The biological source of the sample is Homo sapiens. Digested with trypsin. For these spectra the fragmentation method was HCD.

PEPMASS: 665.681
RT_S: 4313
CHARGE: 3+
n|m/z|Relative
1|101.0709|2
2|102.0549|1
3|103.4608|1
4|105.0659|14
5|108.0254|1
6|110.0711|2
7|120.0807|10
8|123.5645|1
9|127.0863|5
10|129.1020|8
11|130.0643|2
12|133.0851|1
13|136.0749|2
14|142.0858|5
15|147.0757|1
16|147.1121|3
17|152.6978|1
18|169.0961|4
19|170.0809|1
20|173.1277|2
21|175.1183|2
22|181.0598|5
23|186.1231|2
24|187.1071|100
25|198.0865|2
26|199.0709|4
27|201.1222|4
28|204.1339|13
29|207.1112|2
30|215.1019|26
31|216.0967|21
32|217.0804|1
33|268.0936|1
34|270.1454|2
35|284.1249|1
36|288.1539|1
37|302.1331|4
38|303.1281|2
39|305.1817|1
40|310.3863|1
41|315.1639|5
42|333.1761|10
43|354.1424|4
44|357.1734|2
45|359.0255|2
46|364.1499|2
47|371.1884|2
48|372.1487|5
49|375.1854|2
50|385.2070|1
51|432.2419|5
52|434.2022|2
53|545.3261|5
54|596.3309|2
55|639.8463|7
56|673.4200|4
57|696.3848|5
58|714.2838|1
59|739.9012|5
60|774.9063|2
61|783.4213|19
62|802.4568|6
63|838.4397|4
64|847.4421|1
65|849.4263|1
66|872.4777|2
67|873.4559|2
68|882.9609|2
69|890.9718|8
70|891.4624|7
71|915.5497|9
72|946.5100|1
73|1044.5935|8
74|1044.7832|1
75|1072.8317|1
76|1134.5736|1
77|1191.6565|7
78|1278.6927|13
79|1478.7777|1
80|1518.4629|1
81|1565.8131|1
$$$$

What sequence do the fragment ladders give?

The precursor m/z of 665.681 at charge 3+ translates to a neutral mass of 1994.021 Da.

From a start of water plus a proton (19.018), the y ions read from the C-terminal end:
y1 147.1121: +128.0943 = K
y2 204.1339: +57.0218 = G
y3 333.1761: +129.0422 = E
y4 432.2419: +99.0658 = V
y5 545.3261: +113.0842 = L/I
y6 673.4200: +128.0939 = K
y7 802.4568: +129.0368 = E
y8 915.5497: +113.0929 = L/I
y9 1044.5935: +129.0438 = a gap consistent with E
y10 1191.6565: +147.0630 = F
y11 1278.6927: +87.0362 = S
Between the last y ion and the whole peptide (MH+): 716.34 = an open gap

b series read N-terminus first; origin at a proton (1.007):
b2 215.1019: +214.0946 = a gap, perhaps D + V
b3 302.1331: +87.0312 = S

b 302.1331 plus y 1278.6927 differs from the neutral mass plus two protons by 415.21 = an open gap

The steps fix <gap 214.0946>S<gap 415.21>SF<gap 129.0438>LEKLVEGK, where a mass stands for residues that they leave open. L is written for L/I.

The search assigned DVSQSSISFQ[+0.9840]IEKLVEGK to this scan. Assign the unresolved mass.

214.0946: DV, 214.095 by calculation
415.21: QSSI, 415.207 by calculation
129.0438: Q[+0.9840], 129.043 by calculation
The peptide's calculated mass is 1994.021 Da.

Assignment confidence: 99%
Peak assignments: 147.1121 -> y1 +K, 204.1339 -> y2 +G, 333.1761 -> y3 +E, 432.2419 -> y4 +V, 545.3261 -> y5 +L, 673.4200 -> y6 +K, 802.4568 -> y7 +E, 915.5497 -> y8 +I, 1044.5935 -> y9 +Q[+0.9840], 1191.6565 -> y10 +F, 596.3309 -> y10++, 1278.6927 -> y11 +S, 639.8463 -> y11++, 696.3848 -> y12++ +I, 1478.7777 -> y13 +S, 739.9012 -> y13++, 1565.8131 -> y14 +S, 783.4213 -> y14++, 847.4421 -> y15++ +Q, 890.9718 -> y16++ +S, 215.1019 -> b2 +DV, 302.1331 -> b3 +S, 129.1020 -> y1-H2O, 186.1231 -> y2-H2O, 315.1639 -> y3-H2O, 774.9063 -> y14-NH3++, 838.4397 -> y15-H2O++, 284.1249 -> b3-H2O, 187.1071 -> a2, 173.1277 -> int. SI-CO, 198.0865 -> int. SQ-H2O, 201.1222 -> int. SI, 216.0967 -> int. SQ, 270.1454 -> int. SSI-H2O, 288.1539 -> int. SSI, 303.1281 -> int. SQS, 364.1499 -> int. SFQ[+0.9840], 375.1854 -> int. SSIS, 101.0709 -> Imm-Q, 102.0549 -> Imm-E, 120.0807 -> Imm-F